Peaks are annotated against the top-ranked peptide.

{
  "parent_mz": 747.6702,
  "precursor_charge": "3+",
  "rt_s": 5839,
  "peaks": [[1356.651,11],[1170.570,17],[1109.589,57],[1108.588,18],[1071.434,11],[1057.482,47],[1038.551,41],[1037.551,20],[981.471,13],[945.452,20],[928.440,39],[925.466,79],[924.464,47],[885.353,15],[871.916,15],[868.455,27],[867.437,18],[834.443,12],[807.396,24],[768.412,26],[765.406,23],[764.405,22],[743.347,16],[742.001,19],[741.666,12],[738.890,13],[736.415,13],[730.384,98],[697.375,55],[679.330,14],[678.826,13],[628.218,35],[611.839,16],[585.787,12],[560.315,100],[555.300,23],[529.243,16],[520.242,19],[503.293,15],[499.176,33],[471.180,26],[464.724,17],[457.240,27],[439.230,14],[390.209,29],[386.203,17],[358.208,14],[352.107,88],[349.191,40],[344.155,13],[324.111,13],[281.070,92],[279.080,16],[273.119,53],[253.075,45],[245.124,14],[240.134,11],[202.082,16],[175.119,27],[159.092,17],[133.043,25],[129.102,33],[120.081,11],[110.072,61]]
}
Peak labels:
- 175.119: y1
- 390.209: y4
- 503.293: y5
- 560.315: y6
- 697.375: y7
- 349.191: y7 2+
- 768.412: y8
- 928.440: y9
- 464.724: y9 2+
- 1057.482: y10
- 529.243: y10 2+
- 1170.570: y11
- 585.787: y11 2+
- 1356.651: y12
- 678.826: y12 2+
- 743.347: y13 2+
- 807.396: y14 2+
- 871.916: y15 2+
- 945.452: y16 2+
- 281.070: b2
- 352.107: b3
- 499.176: b4
- 628.218: b5
- 885.353: b7
- 1071.434: b8
- 520.242: y10-H2O 2+
- 253.075: a2
- 324.111: a3
- 471.180: a4
- 741.666: p-H2O 3+
- 742.001: p-NH3 3+
- 110.072: imm. H
- 120.081: imm. F
- 133.043: imm. C(cam)
- 159.092: imm. W
- 679.330: y12 2+ isotope
Top hit: C[Pyro-carbamidomethyl]HAFEKEWIEC[Carbamidomethyl]AHGIGGTR
Confidence in the match: 75%
Lower-ranked matches: none found
Observed mass: 2239.989 Da

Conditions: Species: Mus musculus. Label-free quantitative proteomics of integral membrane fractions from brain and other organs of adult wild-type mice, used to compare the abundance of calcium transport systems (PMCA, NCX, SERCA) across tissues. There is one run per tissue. Conditions of this sample: genotype: wild type; material: heart; extract: integral membrane fraction (carbonate-extracted); time: adult. Cleaved with trypsin.